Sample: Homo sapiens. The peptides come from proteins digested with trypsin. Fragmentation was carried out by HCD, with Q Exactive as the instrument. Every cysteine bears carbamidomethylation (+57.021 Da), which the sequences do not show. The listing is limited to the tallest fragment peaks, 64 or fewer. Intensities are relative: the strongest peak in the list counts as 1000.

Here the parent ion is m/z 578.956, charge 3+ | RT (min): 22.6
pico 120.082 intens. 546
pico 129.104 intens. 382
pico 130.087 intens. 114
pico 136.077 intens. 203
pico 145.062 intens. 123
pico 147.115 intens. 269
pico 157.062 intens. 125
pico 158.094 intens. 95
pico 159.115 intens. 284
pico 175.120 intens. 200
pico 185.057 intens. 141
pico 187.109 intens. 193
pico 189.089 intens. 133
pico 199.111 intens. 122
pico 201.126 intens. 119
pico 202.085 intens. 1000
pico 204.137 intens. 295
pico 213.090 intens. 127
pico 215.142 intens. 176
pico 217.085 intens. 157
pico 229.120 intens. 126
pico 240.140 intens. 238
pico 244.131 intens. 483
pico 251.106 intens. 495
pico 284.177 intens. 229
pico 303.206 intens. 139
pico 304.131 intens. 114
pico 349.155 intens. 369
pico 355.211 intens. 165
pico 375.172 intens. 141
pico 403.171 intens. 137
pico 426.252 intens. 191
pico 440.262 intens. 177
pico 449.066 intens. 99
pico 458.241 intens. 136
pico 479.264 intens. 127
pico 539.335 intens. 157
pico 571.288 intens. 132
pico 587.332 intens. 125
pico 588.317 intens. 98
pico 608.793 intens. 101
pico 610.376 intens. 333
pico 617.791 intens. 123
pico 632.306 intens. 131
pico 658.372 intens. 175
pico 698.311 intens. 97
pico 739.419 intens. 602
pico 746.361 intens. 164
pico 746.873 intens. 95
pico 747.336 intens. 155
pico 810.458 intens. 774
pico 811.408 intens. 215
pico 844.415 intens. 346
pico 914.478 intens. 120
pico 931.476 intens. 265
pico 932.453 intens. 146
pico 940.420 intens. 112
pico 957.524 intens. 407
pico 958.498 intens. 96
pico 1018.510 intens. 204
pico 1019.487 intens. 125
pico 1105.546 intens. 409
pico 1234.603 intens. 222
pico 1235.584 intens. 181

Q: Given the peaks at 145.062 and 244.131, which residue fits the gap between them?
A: The spacing comes out at 99.069. That corresponds to valine (V), residue mass 99.068.

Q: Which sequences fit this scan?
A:
  SGVASVESSSGEAFHVGK (confidence 99%)

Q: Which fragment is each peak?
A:
y_1: 147.115
y_2: 204.137
y_3: 303.206
y_4: 440.262
y_5: 587.332
y_6: 658.372
y_8: 844.415
y_9: 931.476
y_10: 1018.510
y_11: 1105.546
y_12: 1234.603
y_12++: 617.791
y_15++: 746.361
b_2: 145.062
b_3: 244.131
y_1-H2O: 129.104
y_1-NH3: 130.087
y_2-NH3: 187.109
y_12-H2O++: 608.793
imm(F): 120.082

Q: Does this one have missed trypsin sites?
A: Missed sites: 0.

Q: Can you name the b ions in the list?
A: b2 and b3.